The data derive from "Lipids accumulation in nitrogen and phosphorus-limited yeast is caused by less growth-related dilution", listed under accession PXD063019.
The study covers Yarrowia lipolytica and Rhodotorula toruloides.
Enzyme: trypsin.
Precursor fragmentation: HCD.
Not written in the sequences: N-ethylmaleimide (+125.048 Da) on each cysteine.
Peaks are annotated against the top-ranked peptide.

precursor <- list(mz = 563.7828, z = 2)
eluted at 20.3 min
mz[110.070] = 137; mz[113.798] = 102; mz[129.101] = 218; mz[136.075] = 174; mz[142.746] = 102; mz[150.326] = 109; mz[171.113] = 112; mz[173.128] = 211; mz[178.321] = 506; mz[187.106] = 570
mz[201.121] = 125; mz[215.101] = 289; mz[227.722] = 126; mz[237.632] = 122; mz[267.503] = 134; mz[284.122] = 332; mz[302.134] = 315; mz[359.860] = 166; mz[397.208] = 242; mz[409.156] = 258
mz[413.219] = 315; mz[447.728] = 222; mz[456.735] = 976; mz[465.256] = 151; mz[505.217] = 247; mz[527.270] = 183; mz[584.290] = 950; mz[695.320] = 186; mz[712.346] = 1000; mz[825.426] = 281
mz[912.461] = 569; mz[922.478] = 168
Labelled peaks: 527.270 is y(5), 584.290 is y(6), 712.346 is y(7), 825.426 is y(8), 413.219 is y(8)++, 912.461 is y(9), 456.735 is y(9)++, 215.101 is b(2), 302.134 is b(3), 695.320 is y(7)-NH3, 447.728 is y(9)-H2O++, 284.122 is b(3)-H2O, 397.208 is b(4)-H2O, 187.106 is a(2), 173.128 is internal SI-CO, 201.121 is internal SI, 110.070 is immonium H
Possible peptides:
1) DVSIQGHSAGR, almost certain, 99%
Calculated mass: 1125.5527 Da; Mass error: -1.5 ppm; Bonds covered: 5 of 10; Neutral mass: 1125.551 Da; Termini: one end was not made by the enzyme; Order not shown by the fragments: D1-V2, H7-R11